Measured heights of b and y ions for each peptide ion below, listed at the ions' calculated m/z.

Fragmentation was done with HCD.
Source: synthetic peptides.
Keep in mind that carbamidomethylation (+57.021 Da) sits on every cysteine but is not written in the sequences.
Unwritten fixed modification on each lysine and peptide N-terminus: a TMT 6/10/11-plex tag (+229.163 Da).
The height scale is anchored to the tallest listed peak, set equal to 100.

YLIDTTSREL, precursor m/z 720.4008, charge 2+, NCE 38
132.102; 5 y1
261.145; 3 y2
393.234; 65 b1
417.246; 5 y3
504.278; 6 y4
506.318; 52 b2
590.332; 20 b8++
605.325; 5 y5
619.402; 24 b3
654.854; 14 b9++
706.373; 100 y6
734.429; 79 b4
821.400; 21 y7
835.476; 18 b5
934.484; 21 y8
936.524; 10 b6
1023.556; 6 b7
1047.568; 31 y9

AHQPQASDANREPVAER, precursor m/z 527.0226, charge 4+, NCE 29
175.119; 7 y1
219.637; 3 b2++
283.666; 52 b3++
301.207; 7 b1
396.222; 17 b5++
431.740; 7 b6++
438.266; 55 b2
512.257; 3 b12+++
513.922; 90 y14+++
521.275; 31 y9++
532.770; 10 b8++
566.325; 55 b3
571.320; 7 y5
578.789; 7 y10++
622.305; 24 y11++
657.823; 66 y12++
721.853; 24 y13++
770.379; 100 y14++

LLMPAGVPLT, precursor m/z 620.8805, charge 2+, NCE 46
120.066; 3 y1
233.150; 12 y2
330.202; 7 y3
343.254; 77 b1
456.338; 100 b2
587.379; 92 b3
684.432; 5 b4
755.469; 23 b5
812.490; 34 b6
911.559; 2 b7

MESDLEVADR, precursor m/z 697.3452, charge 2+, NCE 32
175.119; 100 y1
290.146; 4 y2
361.211; 16 b1
460.251; 35 y4
490.253; 21 b2
577.285; 5 b3
589.294; 3 y5
692.312; 81 b4
702.378; 66 y6
805.396; 24 b5
817.405; 4 y7
904.437; 20 y8
934.439; 72 b6
1033.507; 43 b7
1104.544; 11 b8
1219.571; 54 b9